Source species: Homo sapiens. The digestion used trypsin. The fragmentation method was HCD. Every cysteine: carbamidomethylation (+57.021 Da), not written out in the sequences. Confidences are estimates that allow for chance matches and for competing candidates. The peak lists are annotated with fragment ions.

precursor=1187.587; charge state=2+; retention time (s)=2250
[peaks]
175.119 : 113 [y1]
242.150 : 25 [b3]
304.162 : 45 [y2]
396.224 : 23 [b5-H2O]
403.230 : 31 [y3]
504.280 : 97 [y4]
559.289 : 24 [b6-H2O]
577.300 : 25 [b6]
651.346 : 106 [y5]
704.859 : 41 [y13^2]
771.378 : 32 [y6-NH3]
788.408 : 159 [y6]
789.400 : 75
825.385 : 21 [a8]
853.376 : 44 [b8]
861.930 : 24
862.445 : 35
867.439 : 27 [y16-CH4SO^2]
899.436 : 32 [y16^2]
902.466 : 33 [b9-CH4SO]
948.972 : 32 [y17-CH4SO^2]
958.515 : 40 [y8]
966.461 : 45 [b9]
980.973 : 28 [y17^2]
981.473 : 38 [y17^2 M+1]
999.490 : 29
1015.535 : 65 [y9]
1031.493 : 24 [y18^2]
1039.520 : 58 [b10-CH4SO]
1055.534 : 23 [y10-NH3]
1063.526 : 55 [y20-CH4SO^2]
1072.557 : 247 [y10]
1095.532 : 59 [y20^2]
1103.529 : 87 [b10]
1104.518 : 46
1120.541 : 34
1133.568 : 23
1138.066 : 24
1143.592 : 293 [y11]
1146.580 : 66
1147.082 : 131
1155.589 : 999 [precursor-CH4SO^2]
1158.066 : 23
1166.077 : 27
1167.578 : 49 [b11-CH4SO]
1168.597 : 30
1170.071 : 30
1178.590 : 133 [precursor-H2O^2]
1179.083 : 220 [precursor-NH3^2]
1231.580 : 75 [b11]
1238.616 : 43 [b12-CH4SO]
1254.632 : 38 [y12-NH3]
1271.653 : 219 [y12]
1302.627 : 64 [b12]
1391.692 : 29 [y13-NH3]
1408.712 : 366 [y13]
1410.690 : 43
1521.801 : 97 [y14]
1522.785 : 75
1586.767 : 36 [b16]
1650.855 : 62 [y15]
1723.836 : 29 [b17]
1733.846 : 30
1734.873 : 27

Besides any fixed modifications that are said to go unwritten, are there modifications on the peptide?
Affirmative: oxidation on M7.

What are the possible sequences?
LAGATYM[Oxidation]EIHQAGGGIHFTVER (almost certain, 99%)

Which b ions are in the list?
b3, b6, b8, b9, b10, b11, b12, b16 and b17.

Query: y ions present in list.
y1, y2, y3, y4, y5, y6, y8, y9, y10, y11, y12, y13, y14, y15, y16, y17, y18 and y20.

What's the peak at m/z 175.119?
m/z: 175.119 | Ion: y1 | Description: the last residue (R), charge 1+